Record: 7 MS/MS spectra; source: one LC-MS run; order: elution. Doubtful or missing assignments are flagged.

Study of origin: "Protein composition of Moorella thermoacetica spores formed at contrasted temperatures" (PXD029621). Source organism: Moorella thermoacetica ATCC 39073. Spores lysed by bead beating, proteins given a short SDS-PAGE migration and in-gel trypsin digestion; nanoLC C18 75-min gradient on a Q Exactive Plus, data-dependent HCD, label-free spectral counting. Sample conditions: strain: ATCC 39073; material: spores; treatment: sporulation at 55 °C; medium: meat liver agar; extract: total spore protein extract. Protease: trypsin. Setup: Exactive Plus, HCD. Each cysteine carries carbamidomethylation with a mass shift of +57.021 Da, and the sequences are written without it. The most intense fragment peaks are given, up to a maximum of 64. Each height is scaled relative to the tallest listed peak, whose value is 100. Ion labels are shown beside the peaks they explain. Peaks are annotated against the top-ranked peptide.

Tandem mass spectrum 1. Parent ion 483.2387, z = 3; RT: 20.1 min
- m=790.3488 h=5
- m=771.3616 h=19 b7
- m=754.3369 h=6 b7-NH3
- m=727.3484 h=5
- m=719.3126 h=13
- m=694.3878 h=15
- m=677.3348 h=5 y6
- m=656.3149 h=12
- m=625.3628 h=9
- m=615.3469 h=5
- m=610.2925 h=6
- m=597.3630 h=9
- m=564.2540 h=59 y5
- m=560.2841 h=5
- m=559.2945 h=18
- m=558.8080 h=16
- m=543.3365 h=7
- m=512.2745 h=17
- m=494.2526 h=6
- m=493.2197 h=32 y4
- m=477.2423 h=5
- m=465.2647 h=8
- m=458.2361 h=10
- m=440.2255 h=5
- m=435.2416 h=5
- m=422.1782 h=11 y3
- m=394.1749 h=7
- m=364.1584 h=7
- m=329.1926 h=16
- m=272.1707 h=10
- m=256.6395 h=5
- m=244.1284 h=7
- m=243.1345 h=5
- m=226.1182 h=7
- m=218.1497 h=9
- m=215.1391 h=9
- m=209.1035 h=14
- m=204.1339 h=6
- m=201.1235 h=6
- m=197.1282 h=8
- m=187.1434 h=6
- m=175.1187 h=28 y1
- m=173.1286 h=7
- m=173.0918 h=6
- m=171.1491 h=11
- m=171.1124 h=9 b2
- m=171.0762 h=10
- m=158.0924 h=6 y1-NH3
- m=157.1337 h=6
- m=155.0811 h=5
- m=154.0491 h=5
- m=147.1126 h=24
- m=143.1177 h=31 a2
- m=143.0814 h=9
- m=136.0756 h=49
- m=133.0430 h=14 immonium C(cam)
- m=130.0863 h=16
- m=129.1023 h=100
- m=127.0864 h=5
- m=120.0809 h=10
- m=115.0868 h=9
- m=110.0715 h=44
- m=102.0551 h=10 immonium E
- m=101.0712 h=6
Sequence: GIDKENNLAACSR
Match confidence: 90%
Formula: C57H98N20O22S; Calculated monoisotopic mass: 1446.6885 Da; Bonds covered: 6 of 12; Species: Moorella thermoacetica; Measured neutral mass: 1446.694 Da; Stretches of unproven order: G1-I2, D3-N7, C11-S12
Apparently also in the isolation window: AHAGGVYACTEGPR/3 at m/z 482.56, with b2 at 209.1035 | y2 at 272.1707 | y3 at 329.1926 | y4 at 458.2361 | b7 at 656.3149 | y6 at 719.3126 | b8 at 727.3484 | y7 at 790.3488

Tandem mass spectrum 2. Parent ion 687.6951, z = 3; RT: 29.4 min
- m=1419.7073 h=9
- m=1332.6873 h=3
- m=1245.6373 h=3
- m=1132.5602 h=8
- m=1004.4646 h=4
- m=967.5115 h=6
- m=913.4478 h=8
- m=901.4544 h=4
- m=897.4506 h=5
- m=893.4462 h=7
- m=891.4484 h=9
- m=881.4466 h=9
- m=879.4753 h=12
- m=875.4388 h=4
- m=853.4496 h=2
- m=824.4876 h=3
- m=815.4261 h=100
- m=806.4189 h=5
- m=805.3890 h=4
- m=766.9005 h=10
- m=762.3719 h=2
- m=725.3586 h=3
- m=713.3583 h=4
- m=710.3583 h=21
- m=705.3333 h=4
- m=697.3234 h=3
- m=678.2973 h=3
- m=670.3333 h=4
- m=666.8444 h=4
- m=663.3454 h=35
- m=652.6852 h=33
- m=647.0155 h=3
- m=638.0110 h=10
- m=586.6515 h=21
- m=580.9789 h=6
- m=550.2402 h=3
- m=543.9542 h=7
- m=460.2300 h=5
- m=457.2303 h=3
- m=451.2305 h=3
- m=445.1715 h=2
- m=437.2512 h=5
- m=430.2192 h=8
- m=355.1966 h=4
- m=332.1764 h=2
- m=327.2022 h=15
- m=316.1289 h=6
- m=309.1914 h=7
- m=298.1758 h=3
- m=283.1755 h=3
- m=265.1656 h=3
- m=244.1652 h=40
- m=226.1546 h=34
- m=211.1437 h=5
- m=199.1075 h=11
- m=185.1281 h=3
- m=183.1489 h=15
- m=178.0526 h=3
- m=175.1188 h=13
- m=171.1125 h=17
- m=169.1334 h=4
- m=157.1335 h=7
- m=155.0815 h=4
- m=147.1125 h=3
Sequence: unidentified
Measured neutral mass: 2060.063 Da

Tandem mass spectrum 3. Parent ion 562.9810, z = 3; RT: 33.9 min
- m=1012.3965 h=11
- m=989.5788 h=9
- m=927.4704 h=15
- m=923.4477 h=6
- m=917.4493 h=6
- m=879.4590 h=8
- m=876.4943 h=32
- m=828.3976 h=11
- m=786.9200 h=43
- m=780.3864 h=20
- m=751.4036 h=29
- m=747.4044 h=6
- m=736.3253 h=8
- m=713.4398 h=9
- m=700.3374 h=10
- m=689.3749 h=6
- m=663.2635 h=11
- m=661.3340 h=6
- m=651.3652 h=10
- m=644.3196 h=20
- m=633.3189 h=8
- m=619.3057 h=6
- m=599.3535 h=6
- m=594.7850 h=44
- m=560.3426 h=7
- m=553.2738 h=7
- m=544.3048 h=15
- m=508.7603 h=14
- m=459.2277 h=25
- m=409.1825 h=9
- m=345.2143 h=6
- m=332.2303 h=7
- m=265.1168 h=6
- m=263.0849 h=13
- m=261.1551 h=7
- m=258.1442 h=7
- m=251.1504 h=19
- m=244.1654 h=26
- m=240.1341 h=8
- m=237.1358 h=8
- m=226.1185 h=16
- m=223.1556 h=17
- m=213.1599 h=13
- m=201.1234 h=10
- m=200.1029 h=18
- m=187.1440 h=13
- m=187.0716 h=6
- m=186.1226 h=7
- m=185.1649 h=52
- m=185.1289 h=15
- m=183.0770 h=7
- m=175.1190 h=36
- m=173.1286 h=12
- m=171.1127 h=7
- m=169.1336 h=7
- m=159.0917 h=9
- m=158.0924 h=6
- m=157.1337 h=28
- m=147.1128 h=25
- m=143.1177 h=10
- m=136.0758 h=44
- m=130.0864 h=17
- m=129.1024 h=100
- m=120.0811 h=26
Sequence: none found
Measured neutral mass: 1685.921 Da

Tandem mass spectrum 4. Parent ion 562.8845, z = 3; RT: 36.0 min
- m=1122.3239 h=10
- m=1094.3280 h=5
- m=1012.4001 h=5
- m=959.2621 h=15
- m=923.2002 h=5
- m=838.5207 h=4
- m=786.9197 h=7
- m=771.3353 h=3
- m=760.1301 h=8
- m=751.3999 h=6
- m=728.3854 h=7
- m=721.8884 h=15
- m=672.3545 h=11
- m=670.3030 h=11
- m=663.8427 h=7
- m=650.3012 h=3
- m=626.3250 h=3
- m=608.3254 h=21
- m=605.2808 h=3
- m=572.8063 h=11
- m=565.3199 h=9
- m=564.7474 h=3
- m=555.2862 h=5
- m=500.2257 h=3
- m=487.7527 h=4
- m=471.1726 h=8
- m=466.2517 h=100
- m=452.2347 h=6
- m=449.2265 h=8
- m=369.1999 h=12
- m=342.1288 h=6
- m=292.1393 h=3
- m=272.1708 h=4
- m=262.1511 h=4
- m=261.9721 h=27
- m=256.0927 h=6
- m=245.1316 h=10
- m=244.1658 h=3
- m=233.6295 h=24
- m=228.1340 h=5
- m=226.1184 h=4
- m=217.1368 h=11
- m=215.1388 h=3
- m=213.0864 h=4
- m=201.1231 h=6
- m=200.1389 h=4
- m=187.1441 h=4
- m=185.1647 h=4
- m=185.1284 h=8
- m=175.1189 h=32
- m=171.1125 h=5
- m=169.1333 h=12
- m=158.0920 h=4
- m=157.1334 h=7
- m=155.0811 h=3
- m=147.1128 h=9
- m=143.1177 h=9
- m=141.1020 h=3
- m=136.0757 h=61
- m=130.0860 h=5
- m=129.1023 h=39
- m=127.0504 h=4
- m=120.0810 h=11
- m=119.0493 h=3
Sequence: no peptide assigned
Measured neutral mass: 1685.632 Da

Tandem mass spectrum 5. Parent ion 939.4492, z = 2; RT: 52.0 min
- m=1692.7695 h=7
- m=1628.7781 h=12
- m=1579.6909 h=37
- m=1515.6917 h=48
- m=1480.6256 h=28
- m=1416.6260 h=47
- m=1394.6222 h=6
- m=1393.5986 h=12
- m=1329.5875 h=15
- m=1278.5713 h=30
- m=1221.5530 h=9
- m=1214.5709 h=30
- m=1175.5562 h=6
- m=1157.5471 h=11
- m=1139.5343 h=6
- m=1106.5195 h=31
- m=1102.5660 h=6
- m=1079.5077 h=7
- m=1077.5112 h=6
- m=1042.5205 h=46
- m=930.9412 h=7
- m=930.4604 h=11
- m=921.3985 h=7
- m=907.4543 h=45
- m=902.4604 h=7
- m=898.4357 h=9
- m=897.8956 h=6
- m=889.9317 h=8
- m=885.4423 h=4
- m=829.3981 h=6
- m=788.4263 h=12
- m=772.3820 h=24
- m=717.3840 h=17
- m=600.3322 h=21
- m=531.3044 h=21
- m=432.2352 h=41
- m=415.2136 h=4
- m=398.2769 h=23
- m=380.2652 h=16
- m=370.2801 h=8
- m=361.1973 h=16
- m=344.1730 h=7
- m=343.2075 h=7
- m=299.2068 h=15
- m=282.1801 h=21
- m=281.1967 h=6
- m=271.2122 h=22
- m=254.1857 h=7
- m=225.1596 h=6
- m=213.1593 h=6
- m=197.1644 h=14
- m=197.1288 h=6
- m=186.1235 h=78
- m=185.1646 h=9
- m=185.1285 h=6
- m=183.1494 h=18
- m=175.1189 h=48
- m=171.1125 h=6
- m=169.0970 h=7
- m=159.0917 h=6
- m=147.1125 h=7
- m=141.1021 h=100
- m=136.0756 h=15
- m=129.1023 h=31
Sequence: unknown
Measured neutral mass: 1876.884 Da

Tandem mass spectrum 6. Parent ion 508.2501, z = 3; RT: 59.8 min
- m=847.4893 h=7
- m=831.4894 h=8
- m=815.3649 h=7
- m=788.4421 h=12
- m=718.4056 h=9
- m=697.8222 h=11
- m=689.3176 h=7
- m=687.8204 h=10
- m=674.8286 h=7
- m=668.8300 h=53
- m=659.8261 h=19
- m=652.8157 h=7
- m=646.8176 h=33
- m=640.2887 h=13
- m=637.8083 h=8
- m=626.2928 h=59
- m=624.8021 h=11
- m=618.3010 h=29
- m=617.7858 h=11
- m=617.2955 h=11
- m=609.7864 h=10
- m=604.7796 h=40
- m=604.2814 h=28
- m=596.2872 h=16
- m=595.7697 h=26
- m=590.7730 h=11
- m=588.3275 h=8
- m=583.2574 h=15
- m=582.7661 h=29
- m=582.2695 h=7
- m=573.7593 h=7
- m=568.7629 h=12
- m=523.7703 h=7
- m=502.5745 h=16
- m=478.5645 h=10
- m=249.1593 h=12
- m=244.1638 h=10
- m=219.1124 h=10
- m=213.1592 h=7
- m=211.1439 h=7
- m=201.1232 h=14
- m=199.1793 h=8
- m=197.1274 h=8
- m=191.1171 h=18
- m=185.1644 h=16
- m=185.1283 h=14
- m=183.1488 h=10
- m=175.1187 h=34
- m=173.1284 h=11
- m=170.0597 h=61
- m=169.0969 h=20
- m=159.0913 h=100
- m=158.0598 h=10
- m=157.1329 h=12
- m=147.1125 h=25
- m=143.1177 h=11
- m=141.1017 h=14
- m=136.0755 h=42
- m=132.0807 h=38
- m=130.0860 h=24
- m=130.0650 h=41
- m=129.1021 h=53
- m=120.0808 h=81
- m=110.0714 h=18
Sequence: none found
Measured neutral mass: 1521.728 Da

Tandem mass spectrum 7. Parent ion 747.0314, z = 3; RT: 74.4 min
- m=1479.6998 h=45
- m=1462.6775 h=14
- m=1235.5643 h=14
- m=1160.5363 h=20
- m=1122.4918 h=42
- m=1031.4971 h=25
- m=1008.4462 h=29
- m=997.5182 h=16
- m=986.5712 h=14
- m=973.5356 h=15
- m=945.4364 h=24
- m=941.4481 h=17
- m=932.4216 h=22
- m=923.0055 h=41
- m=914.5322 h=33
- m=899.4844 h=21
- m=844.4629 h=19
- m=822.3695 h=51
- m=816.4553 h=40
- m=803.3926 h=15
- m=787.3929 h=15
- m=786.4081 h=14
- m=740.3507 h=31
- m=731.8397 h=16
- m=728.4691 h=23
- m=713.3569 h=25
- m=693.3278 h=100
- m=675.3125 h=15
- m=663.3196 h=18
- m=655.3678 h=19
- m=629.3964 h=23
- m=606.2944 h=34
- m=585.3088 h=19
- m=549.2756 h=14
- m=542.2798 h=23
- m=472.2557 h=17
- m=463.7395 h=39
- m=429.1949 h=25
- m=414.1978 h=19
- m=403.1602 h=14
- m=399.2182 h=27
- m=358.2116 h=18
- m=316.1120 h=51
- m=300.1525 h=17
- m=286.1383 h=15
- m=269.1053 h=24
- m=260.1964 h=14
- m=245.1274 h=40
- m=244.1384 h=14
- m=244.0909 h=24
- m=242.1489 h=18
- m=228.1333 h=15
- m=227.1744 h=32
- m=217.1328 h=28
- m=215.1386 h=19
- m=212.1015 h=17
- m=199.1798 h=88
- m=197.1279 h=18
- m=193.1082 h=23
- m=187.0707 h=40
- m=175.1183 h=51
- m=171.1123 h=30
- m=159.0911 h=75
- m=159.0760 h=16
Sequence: no peptide assigned
Measured neutral mass: 2238.072 Da